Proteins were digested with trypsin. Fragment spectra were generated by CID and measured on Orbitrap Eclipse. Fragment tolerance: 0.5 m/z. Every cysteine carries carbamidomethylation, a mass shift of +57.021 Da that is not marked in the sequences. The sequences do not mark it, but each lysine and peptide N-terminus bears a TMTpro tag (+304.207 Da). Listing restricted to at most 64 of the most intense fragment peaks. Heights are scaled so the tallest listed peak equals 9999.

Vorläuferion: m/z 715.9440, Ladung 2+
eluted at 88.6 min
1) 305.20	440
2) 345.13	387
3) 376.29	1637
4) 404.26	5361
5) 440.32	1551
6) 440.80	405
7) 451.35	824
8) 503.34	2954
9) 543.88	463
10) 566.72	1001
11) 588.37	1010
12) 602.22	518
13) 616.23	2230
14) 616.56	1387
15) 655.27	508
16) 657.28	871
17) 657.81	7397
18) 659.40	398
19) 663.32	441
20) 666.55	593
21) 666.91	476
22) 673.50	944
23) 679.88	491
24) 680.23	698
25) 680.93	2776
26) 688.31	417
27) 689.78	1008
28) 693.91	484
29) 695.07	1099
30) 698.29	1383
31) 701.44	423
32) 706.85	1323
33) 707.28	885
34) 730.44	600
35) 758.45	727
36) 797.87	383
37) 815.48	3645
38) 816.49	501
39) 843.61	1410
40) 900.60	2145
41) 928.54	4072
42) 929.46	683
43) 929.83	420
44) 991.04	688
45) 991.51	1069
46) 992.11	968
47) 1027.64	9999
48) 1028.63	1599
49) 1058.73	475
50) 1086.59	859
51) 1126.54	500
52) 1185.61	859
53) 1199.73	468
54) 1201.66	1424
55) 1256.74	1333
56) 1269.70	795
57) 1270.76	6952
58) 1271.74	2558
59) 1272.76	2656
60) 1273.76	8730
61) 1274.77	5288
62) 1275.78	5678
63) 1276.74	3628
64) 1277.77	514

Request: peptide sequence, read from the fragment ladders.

The 2+ precursor ion, m/z 715.9440, has neutral mass 1429.873 Da.

y series, read from the C-terminus, beginning at water plus a proton (19.018):
y? 345.13: +326.11 = a gap consistent with Y + Y
y? 588.37: +243.24 = perhaps D + Q, or E + N, or G + W, or R + S (order unknown)
y? 701.44: +113.07 = L/I
y? 758.45: +57.01 = G
y? 815.48: +57.03 = G
y? 928.54: +113.06 = L/I
y? 1027.64: +99.10 = V
What is left from the last y ion to MH+: 403.24 = V with the terminal +304.21

Series: b; read from: N-terminus; start: a proton (1.007):
b1 404.26: +403.25 = V with the terminal +304.21
b2 503.34: +99.08 = V
b3 616.56: +113.22 = L/I
b4 673.50: +56.94 = G
b5 730.44: +56.94 = G
b6 843.61: +113.17 = L/I
b7 900.60: +56.99 = G
b8 1086.59: +185.99 = W
b9 1185.61: +99.02 = V
b10 1256.74: +71.13 = A
Last b ion to MH+ minus water: 156.13 = R

The peptide VVLGGIGWVAR is the match, with a theoretical mass of 1429.873 Da. The ladders do not distinguish L from I.

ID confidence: 0.99
Matched peaks: 1027.64 is y10; 404.26 is b1; 928.54 is y9; 815.48 is y8; 503.34 is b2; 900.60 is b7; 376.29 is a1; 1028.63 is y10 isotope; 843.61 is b6; 616.56 is b3; 1256.74 is b10; 706.85 is parent-18^2+; 588.37 is y5; 673.50 is b4; 1086.59 is b8; 1185.61 is b9; 758.45 is y7; 929.46 is y9 isotope; 730.44 is b5; 816.49 is y8 isotope; 1058.73 is a8; 701.44 is y6; 345.13 is y3